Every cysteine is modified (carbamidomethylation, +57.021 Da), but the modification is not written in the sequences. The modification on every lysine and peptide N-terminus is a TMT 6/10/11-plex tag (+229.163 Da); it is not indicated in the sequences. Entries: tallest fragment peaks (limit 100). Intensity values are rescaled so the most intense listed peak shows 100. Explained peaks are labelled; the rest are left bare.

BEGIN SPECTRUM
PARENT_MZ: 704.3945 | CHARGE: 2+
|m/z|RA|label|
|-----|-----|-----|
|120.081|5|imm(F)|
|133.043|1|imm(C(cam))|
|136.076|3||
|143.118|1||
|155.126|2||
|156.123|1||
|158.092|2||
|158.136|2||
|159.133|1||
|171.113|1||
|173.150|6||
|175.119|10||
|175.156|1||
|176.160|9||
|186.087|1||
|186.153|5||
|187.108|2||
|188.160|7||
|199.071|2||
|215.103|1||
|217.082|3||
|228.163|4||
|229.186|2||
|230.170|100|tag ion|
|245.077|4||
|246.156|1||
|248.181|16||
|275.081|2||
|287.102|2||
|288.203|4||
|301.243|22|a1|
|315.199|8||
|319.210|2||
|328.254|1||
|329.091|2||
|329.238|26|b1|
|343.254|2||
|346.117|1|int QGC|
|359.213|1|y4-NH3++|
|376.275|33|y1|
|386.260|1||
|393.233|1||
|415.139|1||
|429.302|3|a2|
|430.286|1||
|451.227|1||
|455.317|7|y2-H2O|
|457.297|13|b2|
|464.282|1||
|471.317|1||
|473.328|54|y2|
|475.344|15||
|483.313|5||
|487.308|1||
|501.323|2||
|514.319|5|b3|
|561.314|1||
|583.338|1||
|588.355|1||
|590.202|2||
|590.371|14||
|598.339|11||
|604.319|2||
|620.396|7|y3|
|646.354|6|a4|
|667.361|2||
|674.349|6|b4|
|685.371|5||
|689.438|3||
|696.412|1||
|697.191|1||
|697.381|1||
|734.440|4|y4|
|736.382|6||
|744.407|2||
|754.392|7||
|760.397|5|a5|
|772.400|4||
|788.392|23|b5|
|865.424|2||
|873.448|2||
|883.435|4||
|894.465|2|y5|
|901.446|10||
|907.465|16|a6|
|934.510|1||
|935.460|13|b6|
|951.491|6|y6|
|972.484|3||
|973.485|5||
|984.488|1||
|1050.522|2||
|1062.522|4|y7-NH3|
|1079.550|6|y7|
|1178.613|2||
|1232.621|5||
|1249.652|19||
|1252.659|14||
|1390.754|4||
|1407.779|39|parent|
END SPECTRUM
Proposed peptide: VQGCNFPK
Estimated confidence: 0.99
Modified residues: only the fixed ones
Elemental formula: C57[13C]8H104N14[15N]2O16S
Monoisotopic mass: 1406.7746 Da
Error: -0.1 ppm
Share of listed intensity explained: 59%
Neutral mass: 1406.774 Da

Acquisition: Sample conditions: organism: Eulimnogammarus cyaneus; material: whole body; mixed conditions: heat shock (24.6 °C, 24 h), control 6 °C before and after exposition, pooled reference. The peptides result from digestion with trypsin. Spectra were acquired on Q Exactive. Multiply charged fragments may be listed at their singly charged m/z, since the data were charge-deconvoluted.